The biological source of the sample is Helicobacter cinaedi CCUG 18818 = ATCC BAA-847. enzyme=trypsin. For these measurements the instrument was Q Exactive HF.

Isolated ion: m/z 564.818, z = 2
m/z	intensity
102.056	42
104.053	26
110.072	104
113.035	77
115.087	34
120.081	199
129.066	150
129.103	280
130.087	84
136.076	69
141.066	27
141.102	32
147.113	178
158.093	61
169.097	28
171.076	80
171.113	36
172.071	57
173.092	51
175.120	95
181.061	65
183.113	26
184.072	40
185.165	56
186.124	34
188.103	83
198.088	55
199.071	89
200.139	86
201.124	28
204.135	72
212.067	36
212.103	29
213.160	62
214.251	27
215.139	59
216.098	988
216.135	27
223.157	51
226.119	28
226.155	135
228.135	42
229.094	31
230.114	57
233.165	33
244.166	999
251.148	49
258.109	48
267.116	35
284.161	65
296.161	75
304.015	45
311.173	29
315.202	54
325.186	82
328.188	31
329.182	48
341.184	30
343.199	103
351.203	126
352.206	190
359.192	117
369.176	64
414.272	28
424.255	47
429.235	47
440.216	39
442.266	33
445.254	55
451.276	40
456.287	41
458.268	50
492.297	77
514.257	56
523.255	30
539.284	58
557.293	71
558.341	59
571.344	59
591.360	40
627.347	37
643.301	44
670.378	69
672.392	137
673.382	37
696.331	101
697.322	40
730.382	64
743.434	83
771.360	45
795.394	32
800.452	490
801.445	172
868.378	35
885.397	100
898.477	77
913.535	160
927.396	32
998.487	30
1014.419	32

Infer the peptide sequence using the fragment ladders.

The neutral mass is 1127.621 Da for the 2+ precursor at m/z 564.818.

Stepping through the y ions from the C-terminus, beginning from water plus a proton (19.018):
y1 147.113: +128.095 = K
y2 244.166: +97.053 = P
y3 359.192: +115.026 = D
y5 571.344: +212.152 = a gap, perhaps L/I + V
y6 672.392: +101.048 = T
y7 743.434: +71.042 = A
y8 800.452: +57.018 = G
y9 913.535: +113.083 = L/I
Mass difference, last y ion to MH+: 215.09 = a gap, perhaps N + T, or Q + S

Take a proton (1.007) as the start and read the b series from the N-terminus:
b2 216.098: +215.091 = a gap, perhaps N + T, or Q + S
b3 329.182: +113.084 = L/I

Reading, N- to C-terminus: {215.091}LGAT{212.152}DPK (unresolved stretches are given as masses). L = Leu or Ile.

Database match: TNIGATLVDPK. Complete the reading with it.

Gap 215.091 -> TN (215.091)
Gap 212.152 -> LV (212.152)
The peptide's calculated mass is 1127.619 Da.

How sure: secure, 99%
Labelled peaks: 129.066 (GA internal); 129.103 (y1-H2O); 130.087 (y1-NH3); 147.113 (y1); 171.113 (IG internal); 173.092 (AT internal); 185.165 (LV-CO internal); 188.103 (a2); 198.088 (b2-H2O); 199.071 (b2-NH3); 200.139 (NI-CO internal); 212.103 (GAT-H2O internal); 213.160 (LV internal); 215.139 (TL internal); 216.098 (b2); 226.155 (y2-H2O); 228.135 (NI internal); 230.114 (GAT internal); 244.166 (y2); 311.173 (b3-H2O); 328.188 (y6-NH3^2+); 329.182 (b3); 341.184 (y3-H2O); 343.199 (IGAT internal); 359.192 (y3); 369.176 (b4-NH3); 429.235 (TLVD internal); 440.216 (b5-NH3); 571.344 (y5); 672.392 (y6); 743.434 (y7); 800.452 (y8); 913.535 (y9)